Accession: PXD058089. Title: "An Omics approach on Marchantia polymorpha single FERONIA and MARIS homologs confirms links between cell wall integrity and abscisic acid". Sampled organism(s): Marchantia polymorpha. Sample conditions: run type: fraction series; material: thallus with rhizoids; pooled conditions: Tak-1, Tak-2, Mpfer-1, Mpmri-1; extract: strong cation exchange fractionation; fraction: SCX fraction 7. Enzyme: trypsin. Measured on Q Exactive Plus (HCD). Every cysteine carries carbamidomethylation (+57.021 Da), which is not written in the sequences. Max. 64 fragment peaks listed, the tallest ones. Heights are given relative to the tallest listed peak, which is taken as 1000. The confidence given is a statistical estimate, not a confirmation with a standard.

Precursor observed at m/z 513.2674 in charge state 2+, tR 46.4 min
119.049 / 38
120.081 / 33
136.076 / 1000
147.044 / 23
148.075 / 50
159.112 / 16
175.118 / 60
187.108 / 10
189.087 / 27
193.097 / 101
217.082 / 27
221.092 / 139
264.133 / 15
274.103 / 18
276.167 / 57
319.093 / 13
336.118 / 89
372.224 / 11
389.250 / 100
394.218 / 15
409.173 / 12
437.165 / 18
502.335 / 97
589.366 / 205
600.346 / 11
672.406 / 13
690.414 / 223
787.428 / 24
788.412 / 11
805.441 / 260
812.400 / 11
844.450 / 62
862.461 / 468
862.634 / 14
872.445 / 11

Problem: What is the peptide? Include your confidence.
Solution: YGDTSLITR
Probability correct: 0.99

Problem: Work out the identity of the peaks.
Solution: 136.076 (Imm-Y); 175.118 (y1); 189.087 (internal TS); 193.097 (a2); 217.082 (internal DT); 221.092 (b2); 274.103 (internal GDT); 276.167 (y2); 336.118 (b3); 372.224 (y3-NH3); 389.250 (y3); 394.218 (y7-H2O^2); 409.173 (a4); 437.165 (b4); 502.335 (y4); 589.366 (y5); 672.406 (y6-H2O); 690.414 (y6); 787.428 (y7-H2O); 788.412 (y7-NH3); 805.441 (y7); 844.450 (y8-H2O); 862.461 (y8)

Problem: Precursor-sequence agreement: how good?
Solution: The theoretical value, m/z 513.2667, yields a relative error of +1.3 ppm.

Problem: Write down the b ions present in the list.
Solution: b2, b3 and b4.

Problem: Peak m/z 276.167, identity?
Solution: m/z: 276.167 | Ion: y2 | Description: the last 2 residues (TR), charge 1+